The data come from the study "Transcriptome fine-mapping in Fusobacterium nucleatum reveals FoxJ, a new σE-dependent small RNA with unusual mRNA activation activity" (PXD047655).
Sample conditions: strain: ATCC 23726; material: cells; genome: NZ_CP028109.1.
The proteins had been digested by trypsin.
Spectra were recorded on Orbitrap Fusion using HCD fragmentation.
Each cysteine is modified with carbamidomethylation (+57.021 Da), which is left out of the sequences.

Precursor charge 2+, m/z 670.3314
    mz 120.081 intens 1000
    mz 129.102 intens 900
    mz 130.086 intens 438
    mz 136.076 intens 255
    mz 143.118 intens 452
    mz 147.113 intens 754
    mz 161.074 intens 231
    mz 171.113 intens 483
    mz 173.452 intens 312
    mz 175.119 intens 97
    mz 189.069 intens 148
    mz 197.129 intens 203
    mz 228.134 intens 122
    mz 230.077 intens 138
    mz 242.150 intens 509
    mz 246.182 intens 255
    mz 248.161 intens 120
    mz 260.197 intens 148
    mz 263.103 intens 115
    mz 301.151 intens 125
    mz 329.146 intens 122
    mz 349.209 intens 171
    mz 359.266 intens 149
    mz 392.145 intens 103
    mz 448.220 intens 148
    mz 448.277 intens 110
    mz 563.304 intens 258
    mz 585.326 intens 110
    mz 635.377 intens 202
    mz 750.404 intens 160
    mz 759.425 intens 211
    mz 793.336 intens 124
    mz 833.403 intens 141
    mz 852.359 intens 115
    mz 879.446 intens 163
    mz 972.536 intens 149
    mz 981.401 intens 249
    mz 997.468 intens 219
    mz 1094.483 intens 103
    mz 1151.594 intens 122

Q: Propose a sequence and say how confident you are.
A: GMGSKEN[Deamidated]FELVK 0.99

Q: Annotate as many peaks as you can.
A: 120.081 Imm-F, 129.102 y1-H2O, 130.086 y1-NH3, 147.113 y1, 161.074 a2, 189.069 b2, 246.182 y2, 263.103 int(N[Deamidated]F), 359.266 y3, 392.145 int(EN[Deamidated]F), 635.377 y5, 750.404 y6, 852.359 b8, 879.446 y7, 981.401 b9, 1094.483 b10, 1151.594 y10